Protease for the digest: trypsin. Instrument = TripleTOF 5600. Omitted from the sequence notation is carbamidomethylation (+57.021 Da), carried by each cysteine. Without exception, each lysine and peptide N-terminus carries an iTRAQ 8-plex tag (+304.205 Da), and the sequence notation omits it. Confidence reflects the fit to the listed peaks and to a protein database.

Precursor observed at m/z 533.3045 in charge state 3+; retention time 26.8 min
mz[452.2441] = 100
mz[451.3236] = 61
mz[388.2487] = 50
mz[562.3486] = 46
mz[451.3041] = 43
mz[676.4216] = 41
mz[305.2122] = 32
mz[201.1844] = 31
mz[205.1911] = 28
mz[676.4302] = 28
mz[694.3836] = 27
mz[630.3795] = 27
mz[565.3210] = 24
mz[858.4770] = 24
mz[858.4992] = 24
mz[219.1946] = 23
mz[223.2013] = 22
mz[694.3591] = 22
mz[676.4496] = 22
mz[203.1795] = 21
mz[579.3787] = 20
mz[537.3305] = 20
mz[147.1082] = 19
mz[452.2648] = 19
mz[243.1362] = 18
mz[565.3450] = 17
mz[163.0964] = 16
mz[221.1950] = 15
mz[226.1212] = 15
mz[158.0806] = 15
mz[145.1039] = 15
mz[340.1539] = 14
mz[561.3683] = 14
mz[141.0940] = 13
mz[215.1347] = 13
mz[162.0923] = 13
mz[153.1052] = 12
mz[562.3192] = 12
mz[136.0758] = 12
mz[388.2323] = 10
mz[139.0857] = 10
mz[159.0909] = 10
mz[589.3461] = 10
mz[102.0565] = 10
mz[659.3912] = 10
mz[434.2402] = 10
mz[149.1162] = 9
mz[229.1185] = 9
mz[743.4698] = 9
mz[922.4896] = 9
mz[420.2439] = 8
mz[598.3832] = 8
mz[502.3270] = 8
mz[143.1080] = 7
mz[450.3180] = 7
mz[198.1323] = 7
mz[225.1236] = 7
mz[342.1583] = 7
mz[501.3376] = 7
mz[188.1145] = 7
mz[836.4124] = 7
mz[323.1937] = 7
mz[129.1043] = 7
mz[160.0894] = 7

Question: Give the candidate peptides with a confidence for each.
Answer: M(+15.99)LELDPQK
How sure: firm

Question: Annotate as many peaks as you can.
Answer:
- 102.0565: imm E
- 305.2122: tag ion
- 451.3236: y_1
- 452.2441: b_1
- 501.3376: b_2-CH4SO
- 537.3305: a_2
- 561.3683: y_2-H2O
- 562.3486: y_2-NH3
- 565.3210: b_2
- 579.3787: y_2
- 630.3795: b_3-CH4SO
- 659.3912: y_3-NH3
- 676.4302: y_3
- 694.3836: b_3
- 922.4896: b_5

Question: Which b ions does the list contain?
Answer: b1, b2, b3 and b5.

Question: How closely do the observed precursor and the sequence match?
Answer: The theoretical value, m/z 533.3075, yields a relative error of -5.6 ppm.

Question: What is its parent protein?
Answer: Acetyl-CoA acetyltransferase, mitochondrial (ACAT1, A0ABI7XE45), residues 366 to 373.